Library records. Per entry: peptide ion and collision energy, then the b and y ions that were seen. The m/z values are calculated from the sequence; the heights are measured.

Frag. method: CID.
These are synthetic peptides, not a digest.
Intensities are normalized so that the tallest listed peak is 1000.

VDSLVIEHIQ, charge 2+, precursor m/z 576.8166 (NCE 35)
215.103 / 80 = b2
260.160 / 50 = y2
302.135 / 60 = b3
369.711 / 180 = y6^2
397.219 / 410 = y3
415.219 / 180 = b4
447.240 / 10 = b8^2
469.769 / 60 = y8^2
503.782 / 40 = b9^2
514.287 / 310 = b5
526.262 / 340 = y4
527.282 / 100 = y9^2
627.371 / 170 = b6
639.346 / 1000 = y5
738.414 / 680 = y6
756.414 / 110 = b7
851.499 / 80 = y7
893.473 / 80 = b8
938.531 / 260 = y8
1006.557 / 310 = b9
1053.557 / 30 = y9

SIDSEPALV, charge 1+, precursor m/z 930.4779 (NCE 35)
399.260 / 740 = y4
528.303 / 20 = y5
532.225 / 60 = b5
615.335 / 20 = y6
629.278 / 10 = b6
700.315 / 140 = b7
730.362 / 30 = y7
813.399 / 1000 = b8

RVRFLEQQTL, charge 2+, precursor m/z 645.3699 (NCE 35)
233.150 / 150 = y2
256.177 / 50 = b2
401.240 / 600 = b6^2
412.278 / 150 = b3
465.269 / 300 = b7^2
489.267 / 100 = y4
529.299 / 650 = b8^2
567.319 / 150 = y9^2
579.823 / 1000 = b9^2
618.309 / 50 = y5
672.430 / 150 = b5
801.473 / 500 = b6
1133.631 / 150 = y9

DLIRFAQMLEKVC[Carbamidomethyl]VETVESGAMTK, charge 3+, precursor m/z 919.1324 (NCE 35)
342.202 / 10 = b3
358.708 / 30 = b6^2
379.201 / 50 = y3
411.705 / 10 = y8^2
422.737 / 20 = b7^2
450.238 / 40 = y4
462.229 / 20 = y9^2
488.258 / 80 = b8^2
498.303 / 70 = b4
507.260 / 70 = y5
544.800 / 20 = b9^2
576.284 / 40 = y11^2
594.292 / 200 = y6
609.321 / 30 = b10^2
645.372 / 50 = b5
656.300 / 50 = y12^2
673.368 / 40 = b11^2
705.834 / 100 = y13^2
716.409 / 170 = b6
723.334 / 1000 = y7
769.881 / 150 = y14^2
802.918 / 230 = b13^2
822.403 / 240 = y8
834.403 / 90 = y15^2
844.468 / 350 = b7
852.452 / 150 = b14^2
890.945 / 130 = y16^2
923.450 / 80 = y9
956.465 / 50 = y17^2
967.497 / 120 = b16^2
975.508 / 420 = b8
1017.032 / 90 = b17^2
1020.494 / 40 = y18^2
1052.493 / 580 = y10
1056.013 / 50 = y19^2
1081.553 / 190 = b18^2
1088.592 / 740 = b9
1125.069 / 70 = b19^2
1129.547 / 60 = y20^2
1151.561 / 380 = y11
1153.580 / 130 = b20^2
1189.098 / 80 = b21^2
1207.597 / 40 = y21^2
1217.635 / 970 = b10
1254.618 / 110 = b22^2
1264.140 / 40 = y22^2
1305.142 / 40 = b23^2
1311.592 / 790 = y12
1320.682 / 10 = y23^2
1345.730 / 190 = b11
1410.660 / 310 = y13
1444.798 / 60 = b12
1538.755 / 40 = y14
1667.798 / 30 = y15

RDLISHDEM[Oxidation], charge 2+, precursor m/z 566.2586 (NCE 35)
166.053 / 56 = y1
272.135 / 67 = b2
295.096 / 79 = y2
361.701 / 34 = b6^2
374.153 / 45 = y6^2
385.219 / 56 = b3
410.123 / 124 = y3
419.214 / 506 = b7^2
430.695 / 11 = y7^2
483.736 / 1000 = b8^2
498.303 / 551 = b4
547.182 / 191 = y4
585.336 / 169 = b5
634.214 / 348 = y5
722.394 / 315 = b6
747.298 / 34 = y6
837.421 / 360 = b7
860.382 / 56 = y7
966.464 / 135 = b8

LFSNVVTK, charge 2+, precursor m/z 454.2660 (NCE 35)
248.160 / 32 = y2
261.160 / 295 = b2
347.229 / 32 = y3
348.192 / 21 = b3
397.724 / 21 = y7^2
560.340 / 32 = y5
561.303 / 21 = b5
647.372 / 1000 = y6
660.372 / 21 = b6
761.419 / 11 = b7
794.441 / 84 = y7

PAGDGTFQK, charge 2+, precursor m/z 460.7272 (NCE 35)
147.113 / 50 = y1
169.097 / 200 = b2
226.119 / 50 = b3
275.171 / 40 = y2
341.146 / 290 = b4
398.167 / 20 = b5
412.201 / 10 = y8^2
422.240 / 40 = y3
499.215 / 20 = b6
523.287 / 10 = y4
580.309 / 330 = y5
646.283 / 20 = b7
695.336 / 60 = y6
752.357 / 1000 = y7
774.342 / 80 = b8
823.394 / 430 = y8